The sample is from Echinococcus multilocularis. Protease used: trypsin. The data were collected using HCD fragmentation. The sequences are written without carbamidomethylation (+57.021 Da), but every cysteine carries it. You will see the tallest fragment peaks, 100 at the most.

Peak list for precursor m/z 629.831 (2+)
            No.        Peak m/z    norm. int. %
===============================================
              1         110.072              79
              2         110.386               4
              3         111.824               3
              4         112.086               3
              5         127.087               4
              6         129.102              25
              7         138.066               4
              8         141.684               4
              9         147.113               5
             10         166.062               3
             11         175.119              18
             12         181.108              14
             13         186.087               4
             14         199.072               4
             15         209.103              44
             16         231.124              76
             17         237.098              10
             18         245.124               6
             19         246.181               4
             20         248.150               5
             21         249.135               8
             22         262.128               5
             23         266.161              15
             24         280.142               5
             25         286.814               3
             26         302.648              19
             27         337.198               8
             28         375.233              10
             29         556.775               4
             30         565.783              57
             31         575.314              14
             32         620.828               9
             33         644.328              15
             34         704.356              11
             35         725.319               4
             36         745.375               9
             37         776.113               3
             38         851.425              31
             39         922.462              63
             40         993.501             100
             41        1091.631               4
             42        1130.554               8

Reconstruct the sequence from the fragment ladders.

In neutral form, the 2+ precursor at m/z 629.831 has a mass of 1257.647 Da.

Stepping through the y ions from the C-terminus, beginning from water plus a proton (19.018):
y1 175.119: +156.101 = R
y3 375.233: +200.114 = perhaps L/I + S, or T + V (order unknown)
y5 575.314: +200.081 = perhaps A + E (order unknown)
y6 704.356: +129.042 = E
y7 851.425: +147.069 = F
y8 922.462: +71.037 = A
y9 993.501: +71.039 = A
y10 1130.554: +137.053 = H
Mass difference, last y ion to MH+: 128.10 = K

For the b series, read from the N-terminus and start from a proton (1.007):
b2 266.161: +265.154 = perhaps H + K (order unknown)
b3 337.198: +71.037 = A

The steps fix KHAAFE<200.081><200.114>R, where a mass stands for residues that they leave open.

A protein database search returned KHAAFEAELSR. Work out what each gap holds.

200.081: AE, 200.080 by calculation
200.114: LS, 200.116 by calculation
The whole peptide comes to 1257.647 Da, against 1257.647 measured.

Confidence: very strong
Annotated peaks: 110.07 H immonium | 112.09 R-NH3 immonium | 175.12 y1+ | 181.11 HA-CO internal | 209.10 HA internal | 245.12 y2-NH3+ | 248.15 b2-H2O+ | 249.14 b2-NH3+ | 266.16 b2+ | 280.14 HAA internal | 337.20 b3+ | 375.23 y3+ | 556.78 y10-H2O++ | 565.78 y10++ | 575.31 y5+ | 620.83 prec-H2O++ | 704.36 y6+ | 851.43 y7+ | 922.46 y8+ | 993.50 y9+ | 1130.55 y10+